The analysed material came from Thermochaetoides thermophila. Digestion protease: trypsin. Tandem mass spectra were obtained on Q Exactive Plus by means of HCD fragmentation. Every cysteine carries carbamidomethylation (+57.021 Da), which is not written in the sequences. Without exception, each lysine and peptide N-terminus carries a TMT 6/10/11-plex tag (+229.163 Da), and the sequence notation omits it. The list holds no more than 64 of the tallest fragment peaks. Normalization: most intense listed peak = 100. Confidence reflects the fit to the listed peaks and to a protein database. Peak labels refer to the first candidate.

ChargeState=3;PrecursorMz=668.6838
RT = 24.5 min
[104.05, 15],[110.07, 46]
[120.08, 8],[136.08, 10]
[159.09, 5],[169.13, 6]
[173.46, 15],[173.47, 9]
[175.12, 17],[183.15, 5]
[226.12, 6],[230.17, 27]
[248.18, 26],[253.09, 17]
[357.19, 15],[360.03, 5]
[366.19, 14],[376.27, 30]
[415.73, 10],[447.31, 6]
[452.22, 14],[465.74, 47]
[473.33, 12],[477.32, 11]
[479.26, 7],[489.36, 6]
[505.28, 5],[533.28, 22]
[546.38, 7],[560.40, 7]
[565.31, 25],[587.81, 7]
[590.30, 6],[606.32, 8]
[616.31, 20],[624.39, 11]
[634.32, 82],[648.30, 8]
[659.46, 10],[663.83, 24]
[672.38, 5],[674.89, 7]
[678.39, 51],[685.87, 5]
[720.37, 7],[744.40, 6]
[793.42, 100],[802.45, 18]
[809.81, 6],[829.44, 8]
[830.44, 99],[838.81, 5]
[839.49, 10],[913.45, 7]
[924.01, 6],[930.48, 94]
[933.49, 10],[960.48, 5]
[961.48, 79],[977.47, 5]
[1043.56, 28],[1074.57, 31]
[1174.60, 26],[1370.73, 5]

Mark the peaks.
mz,ion
793.42,y6
830.44,b6
930.48,y7
634.32,b4
961.48,b7
678.39,y5
465.74,y7^2+
110.07,immonium H
1074.57,b8
1043.56,y8
230.17,tag ion
1174.60,y9
565.31,y4
663.83,b10^2+
533.28,b3
616.31,b4-H2O
802.45,a6
175.12,y1
253.09,int(HD)
104.05,immonium M
452.22,y3
933.49,a7
136.08,immonium Y
720.37,b11^2+
913.45,y7-NH3
479.26,int(IHDI)
587.81,y9^2+
505.28,a3
1370.73,y11
685.87,y11^2+

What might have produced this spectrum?
SSETPVMIHDIIYNR
Estimated probability: 99%

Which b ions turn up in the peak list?
b3, b4, b6, b7, b8, b10 and b11.